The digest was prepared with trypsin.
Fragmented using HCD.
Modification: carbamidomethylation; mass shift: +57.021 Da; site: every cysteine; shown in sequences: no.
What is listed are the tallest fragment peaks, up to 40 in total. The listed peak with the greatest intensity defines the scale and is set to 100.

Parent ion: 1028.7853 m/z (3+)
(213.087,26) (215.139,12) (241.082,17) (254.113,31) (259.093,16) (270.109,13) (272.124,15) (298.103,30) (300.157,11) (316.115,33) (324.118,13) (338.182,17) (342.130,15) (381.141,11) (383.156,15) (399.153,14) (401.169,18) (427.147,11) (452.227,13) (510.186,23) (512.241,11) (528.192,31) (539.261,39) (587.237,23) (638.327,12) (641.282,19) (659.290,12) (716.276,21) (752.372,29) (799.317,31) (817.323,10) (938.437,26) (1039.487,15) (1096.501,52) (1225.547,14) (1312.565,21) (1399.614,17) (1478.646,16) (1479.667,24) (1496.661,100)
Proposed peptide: EGEETLPSSEGEETLPSSEGTGENVSNYR
Match confidence: almost certain, 99%
Formula: C125H194N34O57
Monoisotopic mass: 3083.3327 Da
Explained intensity: 70%
Cleavages seen: 13 of 28
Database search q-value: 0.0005
Order not shown by the fragments: E1-E3, E4-L6, P7-L15, G22-E23, Y28-R29
Fragment assignments: internal TL at 215.139; internal EE-H2O at 241.082; internal PSS-H2O at 254.113; internal EE at 259.093; internal PSS at 272.124; b3-H2O at 298.103; b3 at 316.115; y2 at 338.182; internal PSSE at 401.169; b4-H2O at 427.147; y3 at 452.227; b5-H2O at 528.192; y4 at 539.261; internal PSSEGE at 587.237; y5 at 638.327; b6-H2O at 641.282; b6 at 659.290; y6 at 752.372; y8 at 938.437; y9 at 1039.487; y10 at 1096.501; y11 at 1225.547; y13 at 1399.614; y14-H2O at 1478.646; y14 at 1496.661